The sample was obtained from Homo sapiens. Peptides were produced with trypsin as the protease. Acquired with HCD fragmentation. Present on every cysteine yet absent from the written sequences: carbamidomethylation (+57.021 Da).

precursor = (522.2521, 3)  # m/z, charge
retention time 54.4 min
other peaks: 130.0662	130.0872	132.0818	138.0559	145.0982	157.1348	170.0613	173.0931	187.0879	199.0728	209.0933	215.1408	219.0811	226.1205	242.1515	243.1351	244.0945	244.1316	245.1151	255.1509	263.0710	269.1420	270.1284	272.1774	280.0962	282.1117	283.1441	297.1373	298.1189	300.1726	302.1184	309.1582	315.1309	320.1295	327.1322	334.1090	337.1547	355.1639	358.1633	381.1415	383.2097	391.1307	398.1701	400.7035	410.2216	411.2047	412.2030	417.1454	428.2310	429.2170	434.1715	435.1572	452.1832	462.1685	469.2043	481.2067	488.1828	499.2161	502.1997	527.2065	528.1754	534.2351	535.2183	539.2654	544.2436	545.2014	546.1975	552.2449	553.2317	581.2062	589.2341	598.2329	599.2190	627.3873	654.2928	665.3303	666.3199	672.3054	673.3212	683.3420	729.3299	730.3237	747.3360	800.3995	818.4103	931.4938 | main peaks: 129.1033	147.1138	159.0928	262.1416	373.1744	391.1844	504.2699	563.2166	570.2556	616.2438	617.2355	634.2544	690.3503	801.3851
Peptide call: TAM[Oxidation]DQALQWLEDK, near certain, 99%
Modified residues: oxidation on M3 | Molecular formula: C67H105N17O24S | Error: +6.7 ppm | Matched intensity: 70% | Bond coverage: 11 of 12 | Observed mass: 1563.734 Da | Stretches of unproven order: T1-A2
Annotated peaks:
129.1033,y1-H2O
130.0872,y1-NH3
145.0982,a2
147.1138,y1
159.0928,imm(W)
173.0931,b2
187.0879,y3-H2O^2
215.1408,LE-CO internal
219.0811,AM[Oxidation] internal
242.1515,LQ internal
243.1351,LE internal
244.0945,DQ internal
244.1316,y2-H2O
245.1151,y2-NH3
262.1416,y2
263.0710,M[Oxidation]D internal
272.1774,WL-CO internal
300.1726,WL internal
302.1184,b3-H2O
315.1309,DQA internal
320.1295,b3
334.1090,AM[Oxidation]D internal
358.1633,LED internal
373.1744,y3-H2O
391.1307,M[Oxidation]DQ internal
391.1844,y3
400.7035,y6-H2O^2
411.2047,WLE-H2O internal
417.1454,b4-H2O
428.2310,LQW internal
429.2170,WLE internal
435.1572,b4
462.1685,AM[Oxidation]DQ internal
499.2161,b5-CH4SO
504.2699,y4
535.2183,a5
544.2436,WLED internal
545.2014,b5-H2O
563.2166,b5
570.2556,b6-CH4SO
616.2438,b6-H2O
634.2544,b6
673.3212,y5-NH3
683.3420,b7-CH4SO
690.3503,y5
729.3299,b7-H2O
747.3360,b7
800.3995,y6-H2O
801.3851,y6-NH3
818.4103,y6
931.4938,y7